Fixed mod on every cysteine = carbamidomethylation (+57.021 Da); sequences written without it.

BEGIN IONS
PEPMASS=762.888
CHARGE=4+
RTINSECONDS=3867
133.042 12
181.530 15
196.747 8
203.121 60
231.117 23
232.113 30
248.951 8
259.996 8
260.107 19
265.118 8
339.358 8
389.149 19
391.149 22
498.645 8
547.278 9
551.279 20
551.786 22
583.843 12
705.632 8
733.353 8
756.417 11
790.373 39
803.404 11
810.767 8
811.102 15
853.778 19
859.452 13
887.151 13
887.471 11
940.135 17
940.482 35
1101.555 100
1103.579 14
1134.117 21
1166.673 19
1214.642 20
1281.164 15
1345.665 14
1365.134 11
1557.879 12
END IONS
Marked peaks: 547.28 is y5, 733.35 is y7, 790.37 is y8, 1101.56 is y11, 551.28 is y11++, 1214.64 is y12, 1345.67 is y13, 1134.12 is y22++, 756.42 is y22+++, 810.77 is y23+++, 853.78 is y24+++, 940.14 is y26+++, 231.12 is b2, 391.15 is b3, 203.12 is a2, 232.11 is internal VC-CO, 260.11 is internal VC, 389.15 is internal CVE, 133.04 is imm C(cam), 551.79 is y11++ M+1, 811.10 is y23+++ M+1
Interpretation: MVCVEYPGVVRDVAKMLPTLGGEEGVSR - 0.90
Calculated monoisotopic mass: 3047.5242 Da
Bond coverage: 11 of 27
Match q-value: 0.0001
Stretches of unproven order: M1-V2, P7-K15, P18-L20, G22-E23, E24-R28

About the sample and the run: The biological source of the sample is Homo sapiens. The study asks whether N-terminal cysteine proteins are acetylated by NatA or oxidised by the oxygen-sensing enzyme ADO. Here, FLAG-tagged JunB was immunoprecipitated from ADO knockout HAP1 cells treated with control siRNA or siRNA against NAA10 or NAA20, with two biological replicates each. The JunB N-terminal acetylation status was then determined by LC-MS/MS. Experimental condition: strain: HAP1; material: cells; genotype: ADO knockout, transfected with JUNB-FLAG plasmid; health: chronic myelogenous leukemia derived cell line; treatment: non-targeting control siRNA; dose: 25 nM siRNA; medium: IMDM; extract: JUNB-FLAG immunoprecipitation (Flag-Trap), Arg-C digest. Instrument used: Orbitrap Eclipse. Fragmentation used: HCD.